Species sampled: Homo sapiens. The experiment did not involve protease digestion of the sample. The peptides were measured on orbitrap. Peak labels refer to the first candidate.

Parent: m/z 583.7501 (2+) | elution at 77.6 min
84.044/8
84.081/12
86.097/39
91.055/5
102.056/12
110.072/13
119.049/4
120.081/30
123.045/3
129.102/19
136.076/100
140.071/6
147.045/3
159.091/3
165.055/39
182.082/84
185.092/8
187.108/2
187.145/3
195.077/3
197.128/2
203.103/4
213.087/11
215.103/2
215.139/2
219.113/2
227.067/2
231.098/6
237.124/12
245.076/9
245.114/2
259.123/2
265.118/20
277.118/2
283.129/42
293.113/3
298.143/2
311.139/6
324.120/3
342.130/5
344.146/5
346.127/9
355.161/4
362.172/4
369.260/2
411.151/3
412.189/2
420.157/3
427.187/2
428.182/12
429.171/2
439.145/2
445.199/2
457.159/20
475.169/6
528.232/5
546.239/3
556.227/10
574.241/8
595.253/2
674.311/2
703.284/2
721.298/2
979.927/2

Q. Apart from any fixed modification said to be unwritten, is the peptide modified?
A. Negative.

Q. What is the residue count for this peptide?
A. 9 residues in total.

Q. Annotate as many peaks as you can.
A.
182.082,y1+ +Y
283.129,y2+ +T
231.098,b2+ +ET
475.169,b4+ +ED
574.241,b5+ +V
721.298,b6+ +F
265.118,y2-H2O+
428.182,y3-H2O+
674.311,y5-H2O+
213.087,b2-H2O+
342.130,b3-H2O+
457.159,b4-H2O+
556.227,b5-H2O+
102.056,a1+
203.103,a2+
546.239,a5+
187.108,internal-DV-CO
215.103,internal-DV
227.067,internal-ED-H2O
245.076,internal-ED
311.139,internal-FY
344.146,internal-EDV
346.127,internal-TED
362.172,internal-DVF
412.189,internal-FYT
84.044,E-H2O immonium
120.081,F immonium
136.076,Y immonium

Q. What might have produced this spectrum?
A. ETEDVFYTY, probability 0.99